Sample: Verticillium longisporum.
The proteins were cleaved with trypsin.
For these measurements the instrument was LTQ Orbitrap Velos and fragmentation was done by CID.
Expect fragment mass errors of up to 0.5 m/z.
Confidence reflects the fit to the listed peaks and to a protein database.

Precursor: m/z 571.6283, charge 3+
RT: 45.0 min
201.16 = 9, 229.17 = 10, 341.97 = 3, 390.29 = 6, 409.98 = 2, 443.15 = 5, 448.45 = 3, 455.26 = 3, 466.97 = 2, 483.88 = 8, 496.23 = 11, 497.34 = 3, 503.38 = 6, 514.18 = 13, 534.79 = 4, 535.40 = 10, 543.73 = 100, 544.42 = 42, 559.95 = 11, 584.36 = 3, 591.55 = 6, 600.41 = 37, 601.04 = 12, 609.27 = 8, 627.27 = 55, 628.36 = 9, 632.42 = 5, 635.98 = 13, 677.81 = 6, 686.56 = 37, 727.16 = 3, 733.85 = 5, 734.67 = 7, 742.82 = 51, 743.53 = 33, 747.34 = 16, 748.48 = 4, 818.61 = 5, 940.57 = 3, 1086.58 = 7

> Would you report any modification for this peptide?
No, none.

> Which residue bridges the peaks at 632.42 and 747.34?
They sit 114.92 apart, and that matches aspartate (D) (residue mass 115.03).

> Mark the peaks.
543.73 is y10^2+, 627.27 is b6, 742.82 is y14^2+, 600.41 is y11^2+, 686.56 is y13^2+, 747.34 is y6, 635.98 is y12^2+, 496.23 is b5-18, 229.17 is b2, 201.16 is a2, 628.36 is b6 iso1, 483.88 is b10^2+, 1086.58 is y10, 390.29 is y3, 503.38 is y4, 632.42 is y5, 534.79 is y10-18^2+, 748.48 is y6 iso1, 727.16 is b14^2+, 448.45 is b9^2+, 497.34 is b5-18 iso1, 466.97 is y8^2+, 409.98 is y7^2+

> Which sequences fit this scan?
DIITALPGNADEIENK - high

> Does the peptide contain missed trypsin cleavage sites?
Missed cleavages: none.

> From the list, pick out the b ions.
b2, b6, b9, b10 and b14.

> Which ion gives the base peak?
Assignment for m/z 543.73: y10^2+, i.e. the last 10 residues (PGNADEIENK), charge 2+.

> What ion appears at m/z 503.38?
m/z 503.38 = y4; the last 4 residues (IENK), charge 1+.